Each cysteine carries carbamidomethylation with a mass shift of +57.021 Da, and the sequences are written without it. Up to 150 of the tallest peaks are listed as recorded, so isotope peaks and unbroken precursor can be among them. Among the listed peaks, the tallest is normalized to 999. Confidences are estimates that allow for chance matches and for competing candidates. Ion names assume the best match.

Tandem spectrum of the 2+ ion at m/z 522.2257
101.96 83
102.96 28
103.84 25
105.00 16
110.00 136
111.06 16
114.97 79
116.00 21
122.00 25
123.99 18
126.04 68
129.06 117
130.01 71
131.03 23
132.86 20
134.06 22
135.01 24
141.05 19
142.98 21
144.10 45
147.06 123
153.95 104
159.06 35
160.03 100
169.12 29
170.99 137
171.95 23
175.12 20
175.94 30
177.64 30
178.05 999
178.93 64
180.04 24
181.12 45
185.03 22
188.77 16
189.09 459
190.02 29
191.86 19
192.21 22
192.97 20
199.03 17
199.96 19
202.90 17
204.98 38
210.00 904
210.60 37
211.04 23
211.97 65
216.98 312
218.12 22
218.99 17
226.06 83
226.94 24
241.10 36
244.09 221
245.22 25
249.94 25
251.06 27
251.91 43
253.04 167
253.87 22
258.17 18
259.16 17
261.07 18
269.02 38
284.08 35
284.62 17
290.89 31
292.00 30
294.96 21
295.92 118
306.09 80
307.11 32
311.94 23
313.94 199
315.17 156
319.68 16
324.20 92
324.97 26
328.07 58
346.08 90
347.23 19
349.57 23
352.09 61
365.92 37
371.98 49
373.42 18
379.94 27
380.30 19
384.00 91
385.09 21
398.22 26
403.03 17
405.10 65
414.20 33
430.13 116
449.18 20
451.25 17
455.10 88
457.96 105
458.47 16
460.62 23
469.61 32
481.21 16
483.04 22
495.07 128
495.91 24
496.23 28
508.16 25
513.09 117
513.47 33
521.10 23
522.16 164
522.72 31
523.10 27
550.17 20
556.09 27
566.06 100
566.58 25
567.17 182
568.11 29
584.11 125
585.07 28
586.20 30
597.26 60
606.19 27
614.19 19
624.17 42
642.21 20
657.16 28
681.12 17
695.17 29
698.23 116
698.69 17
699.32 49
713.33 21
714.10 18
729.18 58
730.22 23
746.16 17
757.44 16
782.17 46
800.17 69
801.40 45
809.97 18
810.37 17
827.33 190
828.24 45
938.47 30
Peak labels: y1 147.06, y2 244.09, y3 315.17, y4 430.13, y5 567.17, y6 698.23, y7 827.33, b2 216.98, b3 346.08, b6 729.18, b7 800.17, y1-18 129.06, y2-18 226.06, y5-17 550.17, b3-18 328.07, b7-18 782.17, a2 189.09, parent-18^2 513.09, immonium H 110.00, y5+i 568.11, b6+i 730.22, y7+i 828.24
Candidate: SEEMHDAPK
Confidence in the match: very high
Could also be: none
Modifications: none
Bond coverage: 7 of 8
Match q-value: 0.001
Specificity: one end was not made by the enzyme

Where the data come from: Digested with trypsin. Fragmentation type: HCD. Fragments were measured at unit resolution, so match them within 0.5 m/z.